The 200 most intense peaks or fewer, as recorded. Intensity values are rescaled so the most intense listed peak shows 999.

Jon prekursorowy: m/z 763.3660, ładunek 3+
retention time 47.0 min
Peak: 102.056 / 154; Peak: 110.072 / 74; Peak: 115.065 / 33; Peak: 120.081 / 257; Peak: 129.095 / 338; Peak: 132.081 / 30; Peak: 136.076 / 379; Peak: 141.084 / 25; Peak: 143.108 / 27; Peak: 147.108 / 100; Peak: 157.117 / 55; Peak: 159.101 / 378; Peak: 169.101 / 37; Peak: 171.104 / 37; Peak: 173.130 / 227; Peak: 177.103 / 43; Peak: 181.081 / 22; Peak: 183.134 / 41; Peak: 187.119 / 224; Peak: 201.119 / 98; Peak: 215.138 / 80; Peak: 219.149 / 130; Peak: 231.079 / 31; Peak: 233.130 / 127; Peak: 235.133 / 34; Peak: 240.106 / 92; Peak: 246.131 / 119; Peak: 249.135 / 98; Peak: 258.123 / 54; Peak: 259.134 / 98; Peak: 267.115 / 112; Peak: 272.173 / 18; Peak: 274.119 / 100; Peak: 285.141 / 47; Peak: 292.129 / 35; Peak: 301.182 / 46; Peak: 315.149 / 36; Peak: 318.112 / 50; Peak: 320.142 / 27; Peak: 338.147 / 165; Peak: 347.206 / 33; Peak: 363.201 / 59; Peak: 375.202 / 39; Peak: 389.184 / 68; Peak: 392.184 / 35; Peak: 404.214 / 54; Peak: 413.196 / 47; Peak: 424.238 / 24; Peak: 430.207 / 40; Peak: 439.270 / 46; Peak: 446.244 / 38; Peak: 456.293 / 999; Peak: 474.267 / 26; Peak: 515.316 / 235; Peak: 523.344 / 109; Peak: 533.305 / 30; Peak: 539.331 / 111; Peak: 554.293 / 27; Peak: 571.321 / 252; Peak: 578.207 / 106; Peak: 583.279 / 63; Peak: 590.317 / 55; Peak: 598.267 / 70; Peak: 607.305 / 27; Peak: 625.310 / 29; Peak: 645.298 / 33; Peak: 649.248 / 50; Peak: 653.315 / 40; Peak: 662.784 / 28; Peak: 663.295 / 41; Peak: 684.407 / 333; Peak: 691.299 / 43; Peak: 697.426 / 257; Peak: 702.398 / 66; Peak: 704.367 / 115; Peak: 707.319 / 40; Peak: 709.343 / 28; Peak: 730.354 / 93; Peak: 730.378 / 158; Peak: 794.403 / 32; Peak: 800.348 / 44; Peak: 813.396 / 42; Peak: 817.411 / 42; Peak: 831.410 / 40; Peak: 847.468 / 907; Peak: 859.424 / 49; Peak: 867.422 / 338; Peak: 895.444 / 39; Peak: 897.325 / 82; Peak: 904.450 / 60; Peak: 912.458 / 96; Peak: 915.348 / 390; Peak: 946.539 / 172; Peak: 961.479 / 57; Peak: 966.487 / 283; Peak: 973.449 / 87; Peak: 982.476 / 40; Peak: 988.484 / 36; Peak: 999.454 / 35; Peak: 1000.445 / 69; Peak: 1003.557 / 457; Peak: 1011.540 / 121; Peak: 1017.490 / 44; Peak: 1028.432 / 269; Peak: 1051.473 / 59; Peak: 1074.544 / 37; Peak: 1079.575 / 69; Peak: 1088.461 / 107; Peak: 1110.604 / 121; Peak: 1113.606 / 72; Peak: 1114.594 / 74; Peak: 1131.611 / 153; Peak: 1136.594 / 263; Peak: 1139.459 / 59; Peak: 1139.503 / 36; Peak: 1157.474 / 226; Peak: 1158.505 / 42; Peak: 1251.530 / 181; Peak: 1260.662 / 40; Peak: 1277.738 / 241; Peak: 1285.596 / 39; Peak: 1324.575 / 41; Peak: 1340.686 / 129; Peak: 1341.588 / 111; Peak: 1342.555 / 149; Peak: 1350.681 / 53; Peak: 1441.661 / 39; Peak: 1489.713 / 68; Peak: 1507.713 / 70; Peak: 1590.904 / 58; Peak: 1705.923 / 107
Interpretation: EHAPYSDDLEQGVYLDPLAR 0.99
Mods: none
Elemental formula: C101H150N26O35
Precursor error: +0.2 ppm
Bonds covered: 11 of 19
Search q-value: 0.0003
Precursor neutral mass: 2287.076 Da
Order not shown by the fragments: E1-A3, P4-Y5, S6-D8, P17-R20
Matched peaks: [(456.29, "y4"), (571.32, "y5 +D"), (684.41, "y6 +L"), (847.47, "y7 +Y"), (424.24, "y7(2+)"), (946.54, "y8 +V"), (1003.56, "y9 +G"), (1131.61, "y10 +Q"), (1260.66, "y11 +E"), (338.15, "b3 +EHA"), (598.27, "b5 +PY"), (915.35, "b8 +SDD"), (1028.43, "b9 +L"), (1157.47, "b10 +E"), (1342.56, "b12 +QG"), (439.27, "y4-17"), (554.29, "y5-17"), (1113.61, "y10-18"), (1114.59, "y10-17"), (1139.46, "b10-18"), (102.06, "a1"), (392.18, "internal-YLD"), (578.21, "internal-PYSDD"), (691.30, "internal-PYSDDL"), (110.07, "immonium H"), (136.08, "immonium Y")]

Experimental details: Protein cleavage by trypsin.